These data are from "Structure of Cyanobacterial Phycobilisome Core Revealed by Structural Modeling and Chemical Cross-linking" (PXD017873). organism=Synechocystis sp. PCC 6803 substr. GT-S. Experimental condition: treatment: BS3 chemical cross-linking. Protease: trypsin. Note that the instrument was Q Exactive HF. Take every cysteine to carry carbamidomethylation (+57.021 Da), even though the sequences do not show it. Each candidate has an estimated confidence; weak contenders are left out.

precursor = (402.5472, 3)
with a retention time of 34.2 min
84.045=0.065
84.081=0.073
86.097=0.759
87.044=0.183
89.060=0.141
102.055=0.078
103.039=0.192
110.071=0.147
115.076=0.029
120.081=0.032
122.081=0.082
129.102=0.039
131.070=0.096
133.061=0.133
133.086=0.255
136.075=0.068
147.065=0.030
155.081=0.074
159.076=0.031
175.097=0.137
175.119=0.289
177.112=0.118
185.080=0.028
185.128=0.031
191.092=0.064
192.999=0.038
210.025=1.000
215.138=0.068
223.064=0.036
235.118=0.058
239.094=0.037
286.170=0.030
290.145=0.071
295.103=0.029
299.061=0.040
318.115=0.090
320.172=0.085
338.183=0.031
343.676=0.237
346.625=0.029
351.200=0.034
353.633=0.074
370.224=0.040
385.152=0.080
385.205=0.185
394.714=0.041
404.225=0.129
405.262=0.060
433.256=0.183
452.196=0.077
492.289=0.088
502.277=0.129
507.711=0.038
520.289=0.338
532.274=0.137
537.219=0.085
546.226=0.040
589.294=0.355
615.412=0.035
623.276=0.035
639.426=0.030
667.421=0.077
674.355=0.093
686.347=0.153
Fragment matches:
* 84.045 = imm(E-H2O)
* 86.097 = imm(L/I)
* 102.055 = imm(E)
* 136.075 = imm(Y)
* 175.119 = y1
* 290.145 = y2
* 320.172 = b2
* 343.676 = y6(2+)
* 405.262 = a3
* 433.256 = b3
* 492.289 = a4
* 502.277 = b4-H2O
* 520.289 = b4
* 532.274 = y4
* 589.294 = y5
* 674.355 = b6
* 686.347 = y6
Likeliest peptide: RYLSPGELDR
How sure: 99%
Molecular formula: C52H84N16O17 | Theoretical neutral mass: 1204.6200 Da | Share of listed intensity explained: 42% | Bonds covered: 7 of 9 | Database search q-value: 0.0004 | Protein: Allophycocyanin alpha chain (apcA, Q01951) | Taxon: Synechocystis sp. | Observed mass: 1204.620 Da | Stretches of unproven order: R1-Y2, E7-L8